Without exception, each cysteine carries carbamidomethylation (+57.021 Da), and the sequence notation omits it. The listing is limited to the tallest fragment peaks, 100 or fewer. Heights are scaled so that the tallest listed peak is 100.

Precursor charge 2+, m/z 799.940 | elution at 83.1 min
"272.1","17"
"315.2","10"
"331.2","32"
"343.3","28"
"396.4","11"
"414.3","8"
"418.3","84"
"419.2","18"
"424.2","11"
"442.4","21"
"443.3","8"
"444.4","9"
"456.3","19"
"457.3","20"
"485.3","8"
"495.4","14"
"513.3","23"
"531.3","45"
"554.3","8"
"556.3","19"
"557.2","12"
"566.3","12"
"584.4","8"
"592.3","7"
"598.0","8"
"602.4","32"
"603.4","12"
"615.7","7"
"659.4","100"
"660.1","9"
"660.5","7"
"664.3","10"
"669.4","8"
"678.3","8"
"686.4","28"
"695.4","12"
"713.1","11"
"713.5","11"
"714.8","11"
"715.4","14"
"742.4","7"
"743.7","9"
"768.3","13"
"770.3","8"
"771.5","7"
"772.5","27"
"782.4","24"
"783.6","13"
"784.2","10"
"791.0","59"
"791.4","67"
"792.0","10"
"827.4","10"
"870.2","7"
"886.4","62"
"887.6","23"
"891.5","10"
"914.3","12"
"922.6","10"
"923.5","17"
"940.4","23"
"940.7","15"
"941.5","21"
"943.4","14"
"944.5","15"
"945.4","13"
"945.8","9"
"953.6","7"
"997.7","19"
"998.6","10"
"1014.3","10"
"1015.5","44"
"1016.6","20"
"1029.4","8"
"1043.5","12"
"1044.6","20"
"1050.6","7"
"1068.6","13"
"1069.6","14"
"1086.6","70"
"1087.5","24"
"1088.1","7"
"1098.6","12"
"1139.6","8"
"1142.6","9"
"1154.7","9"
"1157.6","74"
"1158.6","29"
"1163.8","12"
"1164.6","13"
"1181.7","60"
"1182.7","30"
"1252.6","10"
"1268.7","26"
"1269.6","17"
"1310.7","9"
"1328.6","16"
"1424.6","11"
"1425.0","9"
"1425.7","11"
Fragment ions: y3 +GVR at 331.2 | y4 +S at 418.3 | y5 +I at 531.3 | y6 +A at 602.4 | y7 +G at 659.4 | y8 +L at 772.5 | y9 +N at 886.4 | y10 +E at 1015.5 | y11 +A at 1086.6 | y12 +A at 1157.6 | y14(2+) +GI at 664.3 | b3 +VAT at 272.1 | b5 +GI at 442.4 | b6 +A at 513.3 | b7 +A at 584.4 | b8 +E at 713.5 | b9 +N at 827.4 | b10 +L at 940.4 | b12 +GA at 1068.6 | b13 +I at 1181.7 | b14 +S at 1268.7 | y12-H2O at 1139.6 | y14-NH3 at 1310.7 | b5-H2O at 424.2 | b6-H2O at 495.4 | b7-H2O at 566.3 | b8-H2O at 695.4 | b10-NH3 at 923.5 | b12-H2O at 1050.6 | b13-NH3 at 1164.6 | a5 at 414.3 | a6 at 485.3 | a7 at 556.3 | p-H2O(2+) at 791.0 | y4 isotope at 419.2 | b5 isotope at 443.3 | y6 isotope at 603.4 | y9 isotope at 887.6 | y10 isotope at 1016.6 | y11 isotope at 1087.5 | y12 isotope at 1158.6 | b13 isotope at 1182.7 | b14 isotope at 1269.6
Assignment: VATGIAAENLGAISGVR
Est. probability: 99%
Formula: C68H119N21O23; Theoretical neutral mass: 1597.8788 Da; Intensity explained: 61%; Bond coverage: 11 of 16; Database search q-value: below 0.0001; Protein: Alpha,alpha-trehalose-phosphate synthase (UDP-forming) (AB1Y20_007584, A0AB34IVF4); Location: 1011-1027; Organism: Prymnesium parvum; Measured neutral mass: 1597.865 Da; Order not shown by the fragments: V1-T3, G4-I5, G15-R17

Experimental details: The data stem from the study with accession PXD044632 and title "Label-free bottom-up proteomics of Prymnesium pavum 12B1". Taxonomy: Prymnesium parvum. Experimental condition: strain: 12B1; material: lyophilized cell pellet; extract: tryptic peptides (urea/SDS lysate). Protein digestion was performed with trypsin. Measured on Orbitrap Fusion (CID). The fragment scans are low resolution (about ±0.5 m/z).